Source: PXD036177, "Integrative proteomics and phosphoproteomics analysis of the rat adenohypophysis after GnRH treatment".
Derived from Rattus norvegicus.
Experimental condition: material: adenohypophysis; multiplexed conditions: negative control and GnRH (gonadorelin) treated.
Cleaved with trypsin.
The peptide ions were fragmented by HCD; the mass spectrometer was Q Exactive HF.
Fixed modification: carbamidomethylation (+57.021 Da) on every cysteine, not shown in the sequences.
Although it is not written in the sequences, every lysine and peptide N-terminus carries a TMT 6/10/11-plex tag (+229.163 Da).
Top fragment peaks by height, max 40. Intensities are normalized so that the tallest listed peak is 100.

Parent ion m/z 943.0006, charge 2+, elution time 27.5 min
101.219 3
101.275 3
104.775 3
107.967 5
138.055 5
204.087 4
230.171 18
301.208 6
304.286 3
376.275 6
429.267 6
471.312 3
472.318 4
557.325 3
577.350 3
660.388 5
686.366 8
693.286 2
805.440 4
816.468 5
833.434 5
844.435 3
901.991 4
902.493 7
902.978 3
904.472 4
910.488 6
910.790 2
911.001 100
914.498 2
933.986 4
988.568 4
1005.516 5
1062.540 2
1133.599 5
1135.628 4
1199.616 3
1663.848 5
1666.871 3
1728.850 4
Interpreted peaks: 230.17 whole tag; 301.21 b1; 376.28 y1; 429.27 b2; 557.33 b3; 577.35 y3; 660.39 y4-CH4SO; 686.37 b4; 805.44 y5-H2O; 833.43 b5; 904.47 b6; 911.00 precursor-CH4SO^2+; 933.99 precursor-H2O^2+; 988.57 y8-CH4SO; 1005.52 b7; 1062.54 b8; 1135.63 y9-CH4SO
Putative peptide: AQQEFATGVM[+15.9949]SNK (0.99)
Elemental formula: C75[13C]8H135N19[15N]2O26S | Theoretical neutral mass: 1883.9817 Da | Precursor error: +2.6 ppm | Share of listed intensity explained: 68% | Cleavages seen: 10 of 12 | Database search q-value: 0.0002 | Source protein: Secretory carrier-associated membrane protein 1 (Scamp1, P56603) | Residues: 299-311 | Taxon: Rattus norvegicus | Measured neutral mass: 1883.987 Da | Residues whose order the peaks leave open: V9-M10, S11-N12